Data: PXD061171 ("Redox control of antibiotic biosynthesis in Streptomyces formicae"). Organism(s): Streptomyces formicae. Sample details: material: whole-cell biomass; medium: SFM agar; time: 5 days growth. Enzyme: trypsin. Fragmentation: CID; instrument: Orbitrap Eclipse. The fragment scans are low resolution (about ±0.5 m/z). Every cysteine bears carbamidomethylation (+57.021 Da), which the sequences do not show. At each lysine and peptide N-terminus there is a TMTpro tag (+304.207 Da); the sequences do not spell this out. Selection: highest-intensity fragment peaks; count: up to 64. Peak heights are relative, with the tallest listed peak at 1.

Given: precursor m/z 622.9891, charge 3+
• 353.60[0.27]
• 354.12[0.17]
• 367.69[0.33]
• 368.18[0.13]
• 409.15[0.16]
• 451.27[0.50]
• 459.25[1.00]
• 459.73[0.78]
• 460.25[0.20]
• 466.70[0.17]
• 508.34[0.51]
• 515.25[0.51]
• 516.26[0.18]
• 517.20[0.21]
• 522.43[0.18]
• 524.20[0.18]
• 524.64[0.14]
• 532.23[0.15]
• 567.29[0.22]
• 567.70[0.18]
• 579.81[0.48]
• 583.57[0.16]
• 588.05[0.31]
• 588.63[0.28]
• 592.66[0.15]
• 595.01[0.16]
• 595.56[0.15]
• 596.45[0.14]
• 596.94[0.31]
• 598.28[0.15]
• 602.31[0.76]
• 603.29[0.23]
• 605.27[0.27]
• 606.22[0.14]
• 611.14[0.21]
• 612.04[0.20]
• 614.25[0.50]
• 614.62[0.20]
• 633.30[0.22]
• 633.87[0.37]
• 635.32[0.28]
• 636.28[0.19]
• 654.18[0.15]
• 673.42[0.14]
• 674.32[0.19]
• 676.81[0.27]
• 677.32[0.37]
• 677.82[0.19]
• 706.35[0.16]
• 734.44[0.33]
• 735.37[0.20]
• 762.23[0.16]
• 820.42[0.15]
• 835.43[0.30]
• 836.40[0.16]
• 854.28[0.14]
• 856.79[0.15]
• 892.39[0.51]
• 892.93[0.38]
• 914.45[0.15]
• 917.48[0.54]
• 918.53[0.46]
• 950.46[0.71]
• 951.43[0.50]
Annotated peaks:
515.25: y5
602.31: y6 +S
673.42: y7 +A
820.42: y8 +F
917.48: y9 +P
459.25: y9++
517.20: y10++ +D
567.29: y11++ +T
635.32: b4
734.44: b5 +V
835.43: b6 +T
950.46: b7 +D
524.20: b8++ +P
633.30: b10++ +FA
677.32: b11++ +S
706.35: a5
516.26: y5 iso1
603.29: y6 iso1
735.37: b5 iso1
836.40: b6 iso1
951.43: b7 iso1
Best hit: SADGVTDPFASPATAR (confidence 99%)
Modified residues: only the fixed ones
Chemical formula: C74[13C]7H128N20[15N]2O28
Calculated monoisotopic mass: 1865.9444 Da
Mass error: +0.6 ppm
Intensity explained: 40%
Bond coverage: 8 of 15
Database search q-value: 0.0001
Taxon: Streptomyces formicae
Measured neutral mass: 1865.945 Da